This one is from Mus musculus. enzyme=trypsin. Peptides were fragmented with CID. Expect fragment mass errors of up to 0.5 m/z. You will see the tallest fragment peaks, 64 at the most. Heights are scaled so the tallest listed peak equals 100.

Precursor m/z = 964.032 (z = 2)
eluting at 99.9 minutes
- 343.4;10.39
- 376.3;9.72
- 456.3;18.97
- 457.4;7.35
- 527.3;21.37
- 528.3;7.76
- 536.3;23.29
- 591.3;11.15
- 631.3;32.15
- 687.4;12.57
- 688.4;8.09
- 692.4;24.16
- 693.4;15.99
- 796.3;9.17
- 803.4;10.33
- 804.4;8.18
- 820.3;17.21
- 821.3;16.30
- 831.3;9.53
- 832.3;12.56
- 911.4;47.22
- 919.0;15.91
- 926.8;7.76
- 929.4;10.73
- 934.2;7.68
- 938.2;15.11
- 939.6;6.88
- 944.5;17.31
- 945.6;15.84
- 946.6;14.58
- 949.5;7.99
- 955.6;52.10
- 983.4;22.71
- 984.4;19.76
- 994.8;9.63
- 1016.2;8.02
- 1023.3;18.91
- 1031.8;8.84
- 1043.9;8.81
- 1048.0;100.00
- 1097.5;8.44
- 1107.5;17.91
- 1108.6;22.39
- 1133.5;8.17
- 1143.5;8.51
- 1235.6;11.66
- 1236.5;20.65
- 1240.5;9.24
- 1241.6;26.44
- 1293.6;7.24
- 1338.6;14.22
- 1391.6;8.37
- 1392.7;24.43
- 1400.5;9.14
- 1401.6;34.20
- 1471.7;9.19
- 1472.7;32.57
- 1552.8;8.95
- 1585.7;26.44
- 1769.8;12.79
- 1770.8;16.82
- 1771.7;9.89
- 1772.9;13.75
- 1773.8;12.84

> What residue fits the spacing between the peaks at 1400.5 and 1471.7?
Taking the difference yields 71.2, in agreement with alanine (A), residue mass 71.0.

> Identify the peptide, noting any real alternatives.
1. [TMT6plex]-LLAC[Carbamidomethyl]GSLYQGVC[Carbamidomethyl]K[TMT6plex]	high, 99%

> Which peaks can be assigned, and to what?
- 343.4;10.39 none
- 376.3;9.72 y1
- 456.3;18.97 b2
- 457.4;7.35 b2 isotope
- 527.3;21.37 b3
- 528.3;7.76 b3 isotope
- 536.3;23.29 y2
- 591.3;11.15 none
- 631.3;32.15 none
- 687.4;12.57 b4
- 688.4;8.09 none
- 692.4;24.16 y4
- 693.4;15.99 none
- 796.3;9.17 none
- 803.4;10.33 a6 or y5-NH3
- 804.4;8.18 none
- 820.3;17.21 y5
- 821.3;16.30 none
- 831.3;9.53 b6
- 832.3;12.56 none
- 911.4;47.22 none
- 919.0;15.91 none
- 926.8;7.76 none
- 929.4;10.73 none
- 934.2;7.68 none
- 938.2;15.11 none
- 939.6;6.88 none
- 944.5;17.31 b7
- 945.6;15.84 none
- 946.6;14.58 none
- 949.5;7.99 none
- 955.6;52.10 none
- 983.4;22.71 y6
- 984.4;19.76 none
- 994.8;9.63 none
- 1016.2;8.02 none
- 1023.3;18.91 none
- 1031.8;8.84 none
- 1043.9;8.81 none
- 1048.0;100.00 none
- 1097.5;8.44 none
- 1107.5;17.91 b8
- 1108.6;22.39 none
- 1133.5;8.17 none
- 1143.5;8.51 none
- 1235.6;11.66 b9
- 1236.5;20.65 none
- 1240.5;9.24 y9
- 1241.6;26.44 none
- 1293.6;7.24 none
- 1338.6;14.22 none
- 1391.6;8.37 b11
- 1392.7;24.43 none
- 1400.5;9.14 y10
- 1401.6;34.20 none
- 1471.7;9.19 y11
- 1472.7;32.57 none
- 1552.8;8.95 none
- 1585.7;26.44 none
- 1769.8;12.79 none
- 1770.8;16.82 none
- 1771.7;9.89 none
- 1772.9;13.75 none
- 1773.8;12.84 none